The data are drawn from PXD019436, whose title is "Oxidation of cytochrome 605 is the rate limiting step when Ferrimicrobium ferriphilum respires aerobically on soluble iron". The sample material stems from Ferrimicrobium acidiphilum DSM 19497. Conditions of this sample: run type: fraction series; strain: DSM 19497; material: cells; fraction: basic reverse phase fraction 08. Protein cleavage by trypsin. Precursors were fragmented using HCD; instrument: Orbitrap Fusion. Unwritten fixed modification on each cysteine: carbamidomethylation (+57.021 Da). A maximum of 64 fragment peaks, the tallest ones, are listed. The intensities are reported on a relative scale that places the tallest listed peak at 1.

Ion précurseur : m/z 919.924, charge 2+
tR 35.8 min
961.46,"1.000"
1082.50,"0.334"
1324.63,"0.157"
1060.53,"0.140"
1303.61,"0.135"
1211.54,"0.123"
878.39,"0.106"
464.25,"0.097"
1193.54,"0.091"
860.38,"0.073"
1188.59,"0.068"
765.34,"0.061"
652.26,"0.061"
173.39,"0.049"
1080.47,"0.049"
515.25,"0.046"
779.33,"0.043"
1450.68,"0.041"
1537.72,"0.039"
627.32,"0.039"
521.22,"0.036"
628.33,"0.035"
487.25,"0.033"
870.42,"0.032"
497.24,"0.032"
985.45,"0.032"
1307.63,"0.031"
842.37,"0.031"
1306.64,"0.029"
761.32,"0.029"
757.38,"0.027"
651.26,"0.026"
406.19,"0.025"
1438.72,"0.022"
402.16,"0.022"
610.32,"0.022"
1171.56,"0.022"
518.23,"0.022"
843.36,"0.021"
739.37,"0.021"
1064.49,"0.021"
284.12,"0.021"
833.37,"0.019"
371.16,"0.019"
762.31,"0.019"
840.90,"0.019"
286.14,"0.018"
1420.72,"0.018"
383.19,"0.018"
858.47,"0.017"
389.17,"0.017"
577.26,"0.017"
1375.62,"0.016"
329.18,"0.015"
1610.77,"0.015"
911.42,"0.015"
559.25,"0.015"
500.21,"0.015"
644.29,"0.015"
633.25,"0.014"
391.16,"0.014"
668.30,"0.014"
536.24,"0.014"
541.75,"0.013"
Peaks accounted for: 406.19 (y3 +CAR) | 521.22 (y4 +D) | 652.26 (y5 +M) | 765.34 (y6 +L) | 961.46 (y8 +PV) | 1060.53 (y9 +V) | 1188.59 (y10 +Q) | 1303.61 (y11 +D) | 1450.68 (y12 +F) | 1537.72 (y13 +S) | 389.17 (b4) | 536.24 (b5 +F) | 651.26 (b6 +D) | 779.33 (b7 +Q) | 878.39 (b8 +V) | 1171.56 (y10-17) | 284.12 (b3-18) | 371.16 (b4-18) | 518.23 (b5-18) | 633.25 (b6-18) | 761.32 (b7-18) | 860.38 (b8-18) | 911.42 (parent-17^2) | 391.16 (internal-FDQ)
Proposed sequence: ATESFDQVPVLMDCAR (almost certain)
Modified residues: only the fixed ones
Formula: C77H123N21O27S2
Calculated mass: 1837.8339 Da
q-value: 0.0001
Source protein: Uncharacterized protein (FEAC_02160, A0A0D8FY12)
Position in protein: 216-231
Organism: Ferrimicrobium acidiphilum